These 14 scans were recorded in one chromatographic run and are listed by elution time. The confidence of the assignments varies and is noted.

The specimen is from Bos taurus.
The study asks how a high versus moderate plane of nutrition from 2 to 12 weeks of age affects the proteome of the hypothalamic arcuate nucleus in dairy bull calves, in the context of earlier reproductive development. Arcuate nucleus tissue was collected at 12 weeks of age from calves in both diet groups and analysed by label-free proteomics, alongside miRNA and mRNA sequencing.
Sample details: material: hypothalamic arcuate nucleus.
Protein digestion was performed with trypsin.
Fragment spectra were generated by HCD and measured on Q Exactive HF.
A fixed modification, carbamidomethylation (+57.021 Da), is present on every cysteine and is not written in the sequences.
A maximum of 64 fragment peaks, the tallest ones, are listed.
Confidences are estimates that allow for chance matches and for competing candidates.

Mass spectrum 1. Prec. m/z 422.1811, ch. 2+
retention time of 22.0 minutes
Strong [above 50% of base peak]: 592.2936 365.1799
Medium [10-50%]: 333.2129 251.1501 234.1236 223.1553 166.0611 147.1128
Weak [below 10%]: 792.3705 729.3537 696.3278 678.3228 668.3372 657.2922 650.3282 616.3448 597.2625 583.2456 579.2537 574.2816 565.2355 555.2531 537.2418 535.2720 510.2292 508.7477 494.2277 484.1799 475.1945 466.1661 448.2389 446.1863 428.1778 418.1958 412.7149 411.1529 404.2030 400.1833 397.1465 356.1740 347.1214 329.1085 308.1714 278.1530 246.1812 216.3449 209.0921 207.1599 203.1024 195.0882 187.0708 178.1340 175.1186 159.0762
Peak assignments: y(1) at 147.1128, a(2) at 159.0762, b(2) at 187.0708, y(2) at 278.1530, y(4) at 494.2277, y(5) at 657.2922
Peptide: DAYSEMK
ID confidence: about even, 45%
Observed mass: 842.348 Da

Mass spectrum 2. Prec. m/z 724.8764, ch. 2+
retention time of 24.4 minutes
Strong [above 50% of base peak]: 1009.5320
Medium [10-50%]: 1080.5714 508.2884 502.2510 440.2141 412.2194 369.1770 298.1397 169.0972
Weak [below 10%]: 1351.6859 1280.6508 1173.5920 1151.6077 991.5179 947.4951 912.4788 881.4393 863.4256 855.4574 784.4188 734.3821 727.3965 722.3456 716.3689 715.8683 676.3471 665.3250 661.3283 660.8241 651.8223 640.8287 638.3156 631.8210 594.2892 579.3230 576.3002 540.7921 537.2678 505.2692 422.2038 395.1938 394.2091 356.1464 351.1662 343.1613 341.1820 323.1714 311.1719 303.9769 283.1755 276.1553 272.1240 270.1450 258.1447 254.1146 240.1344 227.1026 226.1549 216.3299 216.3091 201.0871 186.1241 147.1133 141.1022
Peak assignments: no ion series assigned
Peptide: no reliable match
Observed mass: 1447.738 Da

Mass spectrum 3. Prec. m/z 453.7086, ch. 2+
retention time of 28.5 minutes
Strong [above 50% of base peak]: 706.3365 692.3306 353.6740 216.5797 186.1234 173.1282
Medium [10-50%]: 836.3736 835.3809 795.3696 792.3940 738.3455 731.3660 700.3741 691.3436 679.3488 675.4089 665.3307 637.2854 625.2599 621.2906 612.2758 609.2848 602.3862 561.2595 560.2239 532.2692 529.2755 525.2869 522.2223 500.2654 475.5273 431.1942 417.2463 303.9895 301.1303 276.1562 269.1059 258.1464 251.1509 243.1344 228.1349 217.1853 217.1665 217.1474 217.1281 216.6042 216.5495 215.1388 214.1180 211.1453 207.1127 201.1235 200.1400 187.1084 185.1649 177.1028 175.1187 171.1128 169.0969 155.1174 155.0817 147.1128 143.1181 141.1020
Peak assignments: no ion series assigned
Peptide: no peptide assigned
Observed mass: 905.403 Da

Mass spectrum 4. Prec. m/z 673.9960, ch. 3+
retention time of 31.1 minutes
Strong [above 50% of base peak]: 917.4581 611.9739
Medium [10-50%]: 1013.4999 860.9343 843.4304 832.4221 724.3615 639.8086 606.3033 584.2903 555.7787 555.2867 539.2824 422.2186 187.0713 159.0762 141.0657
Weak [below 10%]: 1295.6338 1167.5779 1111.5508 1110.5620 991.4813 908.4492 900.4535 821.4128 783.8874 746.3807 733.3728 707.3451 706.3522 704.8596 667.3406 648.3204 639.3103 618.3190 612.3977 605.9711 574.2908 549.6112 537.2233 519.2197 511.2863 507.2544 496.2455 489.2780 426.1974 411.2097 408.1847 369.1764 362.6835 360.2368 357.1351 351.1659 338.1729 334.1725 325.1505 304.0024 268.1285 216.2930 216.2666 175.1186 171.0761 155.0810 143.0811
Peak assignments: no ion series assigned
Peptide: no confident match
Observed mass: 2018.966 Da

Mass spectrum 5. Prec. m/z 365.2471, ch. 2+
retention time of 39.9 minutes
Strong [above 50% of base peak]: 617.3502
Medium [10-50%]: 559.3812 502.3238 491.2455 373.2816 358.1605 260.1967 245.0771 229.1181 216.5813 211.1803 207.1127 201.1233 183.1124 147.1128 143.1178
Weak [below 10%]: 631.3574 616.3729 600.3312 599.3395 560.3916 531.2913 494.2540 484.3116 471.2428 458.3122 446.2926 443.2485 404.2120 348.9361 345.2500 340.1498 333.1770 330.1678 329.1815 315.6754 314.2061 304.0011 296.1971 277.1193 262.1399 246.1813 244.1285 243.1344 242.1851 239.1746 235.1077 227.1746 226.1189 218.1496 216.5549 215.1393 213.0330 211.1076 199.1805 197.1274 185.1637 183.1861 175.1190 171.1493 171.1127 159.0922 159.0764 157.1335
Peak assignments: a(2) at 143.1178, y(1) at 147.1128, b(2) at 171.1127, y(4)-NH3++ at 215.1393, y(2) at 246.1813, y(3) at 345.2500, y(4) at 446.2926, b(5) at 484.3116, y(5) at 559.3812
Peptide: AVLTVVK
ID confidence: more likely than not, 70%
Observed mass: 728.480 Da

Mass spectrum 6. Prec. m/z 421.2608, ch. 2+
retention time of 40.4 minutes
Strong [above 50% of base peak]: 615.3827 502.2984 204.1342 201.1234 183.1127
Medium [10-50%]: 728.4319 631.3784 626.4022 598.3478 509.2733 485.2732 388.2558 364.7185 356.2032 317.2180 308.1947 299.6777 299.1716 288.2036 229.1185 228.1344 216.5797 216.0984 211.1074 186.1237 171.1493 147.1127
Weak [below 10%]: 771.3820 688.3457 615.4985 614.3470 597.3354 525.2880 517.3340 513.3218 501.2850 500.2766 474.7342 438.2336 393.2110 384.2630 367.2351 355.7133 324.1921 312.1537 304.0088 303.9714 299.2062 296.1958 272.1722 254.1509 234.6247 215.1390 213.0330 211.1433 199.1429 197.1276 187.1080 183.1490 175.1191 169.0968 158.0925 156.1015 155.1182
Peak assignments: no ion series assigned
Peptide: unidentified
Observed mass: 840.507 Da

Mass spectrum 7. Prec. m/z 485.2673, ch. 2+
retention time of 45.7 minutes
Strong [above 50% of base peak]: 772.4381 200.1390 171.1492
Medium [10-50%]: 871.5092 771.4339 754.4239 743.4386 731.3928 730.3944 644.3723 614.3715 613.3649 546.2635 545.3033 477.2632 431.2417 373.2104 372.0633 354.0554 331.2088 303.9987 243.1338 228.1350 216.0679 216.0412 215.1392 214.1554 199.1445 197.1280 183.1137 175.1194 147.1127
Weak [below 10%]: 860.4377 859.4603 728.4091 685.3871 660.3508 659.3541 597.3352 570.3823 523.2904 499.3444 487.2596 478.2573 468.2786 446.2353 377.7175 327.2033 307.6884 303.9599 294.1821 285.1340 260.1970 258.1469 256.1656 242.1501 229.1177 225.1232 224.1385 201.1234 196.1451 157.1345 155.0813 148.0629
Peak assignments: no ion series assigned
Peptide: no peptide assigned
Observed mass: 968.520 Da

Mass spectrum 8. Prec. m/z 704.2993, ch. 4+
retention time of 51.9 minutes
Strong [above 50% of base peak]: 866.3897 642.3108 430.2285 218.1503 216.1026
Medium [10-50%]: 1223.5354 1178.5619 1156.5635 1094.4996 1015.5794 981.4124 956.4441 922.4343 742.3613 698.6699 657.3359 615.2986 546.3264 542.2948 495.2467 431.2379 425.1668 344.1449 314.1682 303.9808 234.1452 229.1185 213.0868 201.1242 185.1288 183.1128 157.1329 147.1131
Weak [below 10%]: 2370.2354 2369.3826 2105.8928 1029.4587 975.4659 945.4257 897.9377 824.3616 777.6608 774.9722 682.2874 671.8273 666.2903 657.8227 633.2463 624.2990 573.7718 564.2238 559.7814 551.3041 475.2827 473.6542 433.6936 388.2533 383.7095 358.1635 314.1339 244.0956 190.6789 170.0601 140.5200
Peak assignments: no ion series assigned
Peptide: not identified
Observed mass: 2813.168 Da

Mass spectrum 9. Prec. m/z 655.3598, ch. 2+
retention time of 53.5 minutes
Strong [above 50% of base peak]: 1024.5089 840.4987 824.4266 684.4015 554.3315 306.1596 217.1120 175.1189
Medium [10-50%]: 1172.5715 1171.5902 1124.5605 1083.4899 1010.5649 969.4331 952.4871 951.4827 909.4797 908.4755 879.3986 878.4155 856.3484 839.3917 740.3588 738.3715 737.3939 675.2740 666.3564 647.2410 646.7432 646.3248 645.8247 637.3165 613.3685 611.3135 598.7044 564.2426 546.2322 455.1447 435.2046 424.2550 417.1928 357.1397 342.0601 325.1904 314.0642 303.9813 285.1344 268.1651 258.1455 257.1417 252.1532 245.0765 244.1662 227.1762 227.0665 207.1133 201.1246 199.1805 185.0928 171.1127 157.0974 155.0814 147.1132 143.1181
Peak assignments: y(1) at 147.1132, y(2) at 244.1662, b(4) at 357.1397, y(13)++ at 554.3315, y(7) at 613.3685, y(8) at 684.4015, y(10) at 840.4987
Peptide: DSPGLGVAGVAAAPK
ID confidence: highly likely, 90%
Elemental formula: C57H96N16O19 | From protein: Tyrosine-protein kinase (ABL2, A0AAA9SA57) | Observed mass: 1308.705 Da

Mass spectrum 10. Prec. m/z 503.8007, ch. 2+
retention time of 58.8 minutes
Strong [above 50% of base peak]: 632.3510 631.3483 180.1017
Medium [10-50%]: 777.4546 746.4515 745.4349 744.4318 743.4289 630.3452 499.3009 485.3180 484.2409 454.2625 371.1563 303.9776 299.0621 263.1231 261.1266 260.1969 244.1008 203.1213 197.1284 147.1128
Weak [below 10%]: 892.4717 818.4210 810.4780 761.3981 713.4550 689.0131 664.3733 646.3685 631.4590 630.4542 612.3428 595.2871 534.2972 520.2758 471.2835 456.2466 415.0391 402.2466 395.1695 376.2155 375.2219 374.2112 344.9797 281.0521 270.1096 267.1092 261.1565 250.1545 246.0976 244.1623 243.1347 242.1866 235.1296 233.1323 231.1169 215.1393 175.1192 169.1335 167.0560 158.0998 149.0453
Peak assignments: no ion series assigned
Peptide: no peptide assigned
Observed mass: 1005.587 Da
Part of the spectrum fits: EHQISPGDFPNLR (3+), giving y(1) at 175.1192, b(2) at 267.1092, b(3) at 395.1695, y(3) at 402.2466, y(4) at 499.3009, b(5) at 595.2871, y(5) at 646.3685, y(6) at 761.3981, y(7) at 818.4210

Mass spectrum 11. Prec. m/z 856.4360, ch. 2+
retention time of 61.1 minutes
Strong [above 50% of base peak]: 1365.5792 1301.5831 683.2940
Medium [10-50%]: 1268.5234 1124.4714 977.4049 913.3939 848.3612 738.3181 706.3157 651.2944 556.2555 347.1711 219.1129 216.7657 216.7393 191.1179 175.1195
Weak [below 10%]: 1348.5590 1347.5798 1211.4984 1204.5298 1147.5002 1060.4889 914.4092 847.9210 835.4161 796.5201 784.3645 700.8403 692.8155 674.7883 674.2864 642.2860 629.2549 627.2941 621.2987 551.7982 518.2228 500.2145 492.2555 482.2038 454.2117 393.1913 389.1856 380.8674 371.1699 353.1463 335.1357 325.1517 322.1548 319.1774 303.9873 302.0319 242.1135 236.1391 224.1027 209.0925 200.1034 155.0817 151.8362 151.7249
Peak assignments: no ion series assigned
Peptide: none found
Observed mass: 1710.857 Da
Part of the spectrum fits: FAQPGSFEYEYAM(+15.99)R (2+), giving y(1) at 175.1195, b(2) at 219.1129, y(2) at 322.1548, b(3) at 347.1711, y(3) at 393.1913, y(4) at 556.2555, y(6) at 848.3612, y(7) at 977.4049, y(8) at 1124.4714, y(9) at 1211.4984, y(10) at 1268.5234, y(11) at 1365.5792

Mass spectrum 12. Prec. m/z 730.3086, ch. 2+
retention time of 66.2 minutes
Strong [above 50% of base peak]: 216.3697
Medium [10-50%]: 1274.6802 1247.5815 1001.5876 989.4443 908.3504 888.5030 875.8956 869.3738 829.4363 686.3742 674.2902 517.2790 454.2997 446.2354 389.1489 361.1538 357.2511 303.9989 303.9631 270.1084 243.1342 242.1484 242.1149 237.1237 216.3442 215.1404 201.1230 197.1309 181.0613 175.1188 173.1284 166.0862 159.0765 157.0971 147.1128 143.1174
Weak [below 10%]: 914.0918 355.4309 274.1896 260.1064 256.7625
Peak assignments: y(1) at 166.0862, a(2) at 173.1284, b(2) at 201.1230, y(2) at 237.1237, b(3) at 361.1538, int CVE at 389.1489, b(8) at 908.3504
Peptide: TVCVEM(+15.99)GDVESAF
ID confidence: more likely than not, 80%
Observed mass: 1458.603 Da

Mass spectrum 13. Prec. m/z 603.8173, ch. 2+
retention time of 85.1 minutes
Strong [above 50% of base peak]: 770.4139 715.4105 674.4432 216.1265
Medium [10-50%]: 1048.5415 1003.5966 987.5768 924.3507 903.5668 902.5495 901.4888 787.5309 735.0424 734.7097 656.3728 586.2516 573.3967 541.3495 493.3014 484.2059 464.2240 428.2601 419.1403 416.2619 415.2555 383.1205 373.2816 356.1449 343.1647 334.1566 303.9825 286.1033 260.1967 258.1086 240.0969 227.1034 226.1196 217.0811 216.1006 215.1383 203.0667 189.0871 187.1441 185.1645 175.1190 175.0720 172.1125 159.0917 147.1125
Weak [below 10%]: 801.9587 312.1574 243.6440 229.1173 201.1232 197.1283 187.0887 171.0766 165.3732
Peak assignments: W immonium at 159.0917, y(1) at 175.1190, y(3) at 416.2619, y(6) at 715.4105, y(7) at 901.4888
Peptide: ASFWLGELQR
ID confidence: highly likely, 85%
Elemental formula: C56H83N15O15 | From protein: Transportin-3 (TNPO3, A5D7C4) | Observed mass: 1205.620 Da

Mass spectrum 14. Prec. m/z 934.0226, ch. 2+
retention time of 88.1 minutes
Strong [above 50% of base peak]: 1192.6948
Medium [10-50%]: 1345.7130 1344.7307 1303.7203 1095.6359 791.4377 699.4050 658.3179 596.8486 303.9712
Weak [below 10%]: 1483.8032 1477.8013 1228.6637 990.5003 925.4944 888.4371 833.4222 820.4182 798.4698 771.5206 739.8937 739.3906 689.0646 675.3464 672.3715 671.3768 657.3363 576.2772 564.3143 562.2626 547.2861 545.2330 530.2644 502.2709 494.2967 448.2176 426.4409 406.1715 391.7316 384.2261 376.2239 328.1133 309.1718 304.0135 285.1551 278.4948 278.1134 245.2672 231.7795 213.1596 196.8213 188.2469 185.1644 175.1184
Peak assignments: no ion series assigned
Peptide: unknown
Observed mass: 1866.031 Da